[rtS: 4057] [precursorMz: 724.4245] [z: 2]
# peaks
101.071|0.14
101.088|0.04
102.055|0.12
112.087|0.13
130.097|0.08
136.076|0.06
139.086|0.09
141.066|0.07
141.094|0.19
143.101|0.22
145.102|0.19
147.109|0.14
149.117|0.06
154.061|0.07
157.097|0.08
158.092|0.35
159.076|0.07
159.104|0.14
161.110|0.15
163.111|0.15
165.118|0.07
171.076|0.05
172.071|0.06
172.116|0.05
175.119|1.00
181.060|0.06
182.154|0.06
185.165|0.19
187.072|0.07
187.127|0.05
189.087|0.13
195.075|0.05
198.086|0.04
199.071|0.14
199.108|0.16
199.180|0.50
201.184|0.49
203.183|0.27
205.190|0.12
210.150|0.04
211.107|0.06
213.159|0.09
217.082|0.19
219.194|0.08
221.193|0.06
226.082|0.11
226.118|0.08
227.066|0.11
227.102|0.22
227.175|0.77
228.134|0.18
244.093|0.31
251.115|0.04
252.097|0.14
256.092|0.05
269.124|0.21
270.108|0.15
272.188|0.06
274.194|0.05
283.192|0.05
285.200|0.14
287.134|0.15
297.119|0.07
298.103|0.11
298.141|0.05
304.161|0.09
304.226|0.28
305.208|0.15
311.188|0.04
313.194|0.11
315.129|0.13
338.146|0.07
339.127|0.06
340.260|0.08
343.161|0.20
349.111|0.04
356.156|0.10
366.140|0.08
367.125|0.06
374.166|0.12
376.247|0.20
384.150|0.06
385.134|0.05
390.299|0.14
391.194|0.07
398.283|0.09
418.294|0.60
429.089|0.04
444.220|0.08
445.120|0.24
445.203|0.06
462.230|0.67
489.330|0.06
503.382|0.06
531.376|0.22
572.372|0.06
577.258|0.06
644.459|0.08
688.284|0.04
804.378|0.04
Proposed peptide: [iTRAQ8plex]-LLLVQDASER, probability 0.99
Elemental formula: C56[13C]7H110N17[15N]O20
Bond coverage: 8 of 9
From protein: STARD3 N-terminal like (Stard3nl, Q5U205)
Precursor neutral mass: 1446.834 Da
Order taken from the database: V4-Q5
Ion assignments: 175.12 y1, 304.16 y2, 391.19 y3, 462.23 y4, 577.26 y5, 804.38 y7, 418.29 b1, 531.38 b2, 644.46 b3, 158.09 y1-NH3, 287.13 y2-NH3, 374.17 y3-NH3, 444.22 y4-H2O, 445.20 y4-NH3, 688.28 y6-NH3, 390.30 a1, 503.38 a2, 315.13 QDA internal, 343.16 VQD internal, 101.07 immonium Q, 102.06 immonium E, 112.09 immonium R-NH3, 305.21 tag ion

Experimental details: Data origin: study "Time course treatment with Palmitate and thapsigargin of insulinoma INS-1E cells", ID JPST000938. The sample derives from Rattus rattus. Sample details: material: INS-1E insulinoma cells; strain: INS-1E. Digestion was done with trypsin. How were the spectra acquired? On LTQ Orbitrap Velos, using HCD.